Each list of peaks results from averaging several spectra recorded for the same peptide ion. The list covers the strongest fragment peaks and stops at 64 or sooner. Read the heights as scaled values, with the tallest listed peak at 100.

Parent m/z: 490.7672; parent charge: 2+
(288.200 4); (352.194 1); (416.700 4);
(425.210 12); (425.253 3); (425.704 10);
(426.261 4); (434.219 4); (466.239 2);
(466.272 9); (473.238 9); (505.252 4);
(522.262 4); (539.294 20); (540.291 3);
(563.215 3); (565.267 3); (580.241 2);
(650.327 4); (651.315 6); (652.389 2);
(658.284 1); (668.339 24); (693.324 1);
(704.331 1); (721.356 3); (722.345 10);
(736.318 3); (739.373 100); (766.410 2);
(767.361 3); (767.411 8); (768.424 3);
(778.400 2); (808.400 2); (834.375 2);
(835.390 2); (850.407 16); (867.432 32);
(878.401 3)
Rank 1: LQAENHIR [99%]
Mods: none
Formula: C41H69N15O13
Calculated mass: 979.5199 Da
Intensity explained: 73%
Order taken from the database: I7-R8
Peak labels: y2 288.200; y3 425.253; y7-NH3²⁺ 425.704; y7²⁺ 434.219; y4 539.294; y4 M+1 540.291; y5-H2O 650.327; y5-NH3 651.315; y5 668.339; b6 693.324; y6-H2O 721.356; y6-NH3 722.345; y6 739.373; y7-NH3 850.407; y7 867.432

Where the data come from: Sample species: Zea mays. Fragmented using CID.